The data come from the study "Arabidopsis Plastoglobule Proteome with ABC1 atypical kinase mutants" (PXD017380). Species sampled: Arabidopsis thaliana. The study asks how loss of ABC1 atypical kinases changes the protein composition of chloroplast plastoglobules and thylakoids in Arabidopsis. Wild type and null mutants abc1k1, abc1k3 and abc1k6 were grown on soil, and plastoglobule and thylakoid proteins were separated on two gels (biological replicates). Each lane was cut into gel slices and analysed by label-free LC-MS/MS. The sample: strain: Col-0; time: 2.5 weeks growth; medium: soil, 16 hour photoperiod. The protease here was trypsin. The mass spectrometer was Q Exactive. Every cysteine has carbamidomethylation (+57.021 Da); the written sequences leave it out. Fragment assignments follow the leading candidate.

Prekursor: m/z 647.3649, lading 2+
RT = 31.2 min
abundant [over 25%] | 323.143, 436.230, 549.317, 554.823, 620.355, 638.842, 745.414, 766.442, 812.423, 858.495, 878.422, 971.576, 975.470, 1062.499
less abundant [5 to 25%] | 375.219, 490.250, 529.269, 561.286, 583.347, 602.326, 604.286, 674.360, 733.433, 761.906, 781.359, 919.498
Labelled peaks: 375.22 -> y3 +VEK, 490.25 -> y4 +D, 561.29 -> y5 +A, 674.36 -> y6 +I, 745.41 -> y7 +A, 858.50 -> y8 +I, 971.58 -> y9 +L, 554.82 -> y10²⁺ +H, 323.14 -> b3 +NAH, 436.23 -> b4 +L, 549.32 -> b5 +I, 620.36 -> b6 +A, 733.43 -> b7 +I, 919.50 -> b9 +AD, 638.84 -> prec-NH3²⁺
Peptide matches:
- NAHLIAIADVEK | very high
Theoretical neutral mass: 1292.7089 Da; Error: +4.9 ppm; Matched intensity: 72%; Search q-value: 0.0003; Precursor neutral mass: 1292.715 Da